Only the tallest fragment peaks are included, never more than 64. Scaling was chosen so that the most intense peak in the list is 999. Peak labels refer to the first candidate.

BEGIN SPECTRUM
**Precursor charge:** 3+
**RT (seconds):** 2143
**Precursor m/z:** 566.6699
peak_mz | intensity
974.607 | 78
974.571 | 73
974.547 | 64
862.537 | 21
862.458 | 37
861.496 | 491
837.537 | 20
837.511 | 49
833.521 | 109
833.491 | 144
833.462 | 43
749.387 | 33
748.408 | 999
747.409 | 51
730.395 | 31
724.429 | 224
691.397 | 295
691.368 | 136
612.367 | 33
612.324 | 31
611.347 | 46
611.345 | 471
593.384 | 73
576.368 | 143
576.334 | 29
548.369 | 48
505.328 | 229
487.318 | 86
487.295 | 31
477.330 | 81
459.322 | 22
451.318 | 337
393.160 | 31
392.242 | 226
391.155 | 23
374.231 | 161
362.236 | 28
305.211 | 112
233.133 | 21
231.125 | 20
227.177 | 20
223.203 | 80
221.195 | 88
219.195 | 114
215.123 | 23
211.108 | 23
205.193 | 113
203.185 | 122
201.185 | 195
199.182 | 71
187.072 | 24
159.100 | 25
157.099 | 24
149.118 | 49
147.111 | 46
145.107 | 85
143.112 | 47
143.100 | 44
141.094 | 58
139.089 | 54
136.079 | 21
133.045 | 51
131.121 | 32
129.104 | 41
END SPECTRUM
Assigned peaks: 451.318: y1, 611.347: y2, 724.429: y3, 837.511: y4, 392.242: b1, 505.328: b2, 576.368: b3, 691.397: b4, 748.408: b5, 861.496: b6, 974.571: b7, 487.318: b2-H2O, 730.395: b5-H2O, 477.330: a2, 548.369: a3, 187.072: int(AD), 305.211: tag ion
Possible peptides:
  [iTRAQ8plex]-SLADGILLC[Carbamidomethyl]K[iTRAQ8plex] (0.99)
Molecular formula: C61[13C]14H132N18[15N]2O21S
Theoretical neutral mass: 1697.0007 Da
Mass error: -7.5 ppm
Matched intensity: 53%
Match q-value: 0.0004
Source protein: Plastin 1 (PLS1, A0ABI7YV17)
Position in protein: 251-260
Observed mass: 1696.988 Da
Order taken from the database: none

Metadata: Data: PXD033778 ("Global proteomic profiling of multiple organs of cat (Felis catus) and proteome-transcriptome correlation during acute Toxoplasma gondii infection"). Organism: Felis catus. Experimental condition: time: 7 days post-infection. Enzyme: trypsin. Recorded on TripleTOF 5600.